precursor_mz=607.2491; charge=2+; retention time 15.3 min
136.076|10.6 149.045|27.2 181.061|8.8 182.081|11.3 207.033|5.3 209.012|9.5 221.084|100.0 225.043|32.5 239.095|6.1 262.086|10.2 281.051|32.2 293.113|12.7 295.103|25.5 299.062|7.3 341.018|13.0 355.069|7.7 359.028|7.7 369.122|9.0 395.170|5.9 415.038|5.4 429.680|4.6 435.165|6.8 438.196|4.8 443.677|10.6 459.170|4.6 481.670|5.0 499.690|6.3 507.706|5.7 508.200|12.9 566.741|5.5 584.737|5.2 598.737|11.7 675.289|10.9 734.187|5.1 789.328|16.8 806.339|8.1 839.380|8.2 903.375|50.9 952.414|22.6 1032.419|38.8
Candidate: NM(+15.99)ERQNNEY
P(correct): 0.99
Alternatives: n/a
Chemical formula: C47H72N16O20S | Monoisotopic mass: 1212.4830 Da | Precursor mass error: +0.6 ppm | Explained intensity: 42% | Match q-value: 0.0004 | Species: Homo sapiens | Residues whose order the peaks leave open: N1-M2, E3-Q5
Annotation: 136.076 (Y immonium) | 182.081 (y1) | 262.086 (b2) | 293.113 (y2-H2O) | 395.170 (b6^2) | 443.677 (b7-NH3^2) | 507.706 (b8-H2O^2) | 508.200 (b8-NH3^2) | 598.737 (parent-NH3^2) | 675.289 (b5) | 789.328 (b6) | 806.339 (y6-NH3) | 839.380 (b7-CH4SO) | 903.375 (b7) | 952.414 (y7) | 1032.419 (b8)

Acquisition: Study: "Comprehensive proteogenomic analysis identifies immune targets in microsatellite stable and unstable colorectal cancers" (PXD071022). The specimen is from Homo sapiens. Frozen tumour tissue was homogenised and lysed in CHAPS. MHC I complexes were immunoprecipitated with W6/32, eluted with acid and peptides desalted on C18 stage tips. Runs used a nanoLC Aurora 25 cm C18 column with a 106 min gradient on an Orbitrap Ascend in DDA mode. Experimental condition: material: primary tumor tissue (colon); clinical group: colorectal adenocarcinoma; extract: HLA class I peptides (W6/32 immunoprecipitation). Which protease was used? None; the peptides were measured undigested. The instrument was Orbitrap Ascend.